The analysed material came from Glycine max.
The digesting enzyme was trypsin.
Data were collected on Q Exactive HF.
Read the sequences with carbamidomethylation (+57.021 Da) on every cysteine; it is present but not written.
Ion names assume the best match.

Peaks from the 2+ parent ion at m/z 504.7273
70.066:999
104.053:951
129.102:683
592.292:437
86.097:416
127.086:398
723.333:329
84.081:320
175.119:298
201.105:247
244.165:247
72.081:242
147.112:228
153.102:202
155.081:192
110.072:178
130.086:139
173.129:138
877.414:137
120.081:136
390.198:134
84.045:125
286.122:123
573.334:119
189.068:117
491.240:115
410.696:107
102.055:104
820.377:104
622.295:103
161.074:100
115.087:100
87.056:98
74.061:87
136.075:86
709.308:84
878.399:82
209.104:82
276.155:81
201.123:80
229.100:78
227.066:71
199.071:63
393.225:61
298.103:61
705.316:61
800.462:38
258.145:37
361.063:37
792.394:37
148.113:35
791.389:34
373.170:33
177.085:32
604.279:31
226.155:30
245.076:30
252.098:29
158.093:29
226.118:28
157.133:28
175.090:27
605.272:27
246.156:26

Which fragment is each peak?
| m/z | ion |
|---|---|
| 147.11 | y1 +K |
| 276.16 | y2 +E |
| 390.20 | y3 +N |
| 491.24 | y4 +T |
| 592.29 | y5 +T |
| 723.33 | y6 +M |
| 410.70 | y7^2 +P |
| 877.41 | y8 +G |
| 189.07 | b2 +MG |
| 286.12 | b3 +P |
| 129.10 | y1-H2O |
| 130.09 | y1-NH3 |
| 258.15 | y2-H2O |
| 373.17 | y3-NH3 |
| 705.32 | y6-H2O |
| 161.07 | a2 |
| 127.09 | internal GP-CO |
| 155.08 | internal GP |
| 201.11 | internal PM-CO |
| 229.10 | internal PM |
| 70.07 | imm(P) |
| 74.06 | imm(T) |
| 84.05 | imm(E-H2O) |
| 84.08 | imm(K-NH3) |
| 87.06 | imm(N) |
| 102.06 | imm(E) |
| 104.05 | imm(M) |

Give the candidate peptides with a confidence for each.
{"MGPMTTNEK": "confident"}

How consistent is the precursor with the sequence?
The computed m/z is 504.7281; the error is therefore -1.5 ppm.

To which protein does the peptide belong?
Uncharacterized protein (LOC100796365, I1LJW4), residues 349 to 357 (other genes whose proteins hold it: 1).

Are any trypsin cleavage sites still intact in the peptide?
No missed cleavages.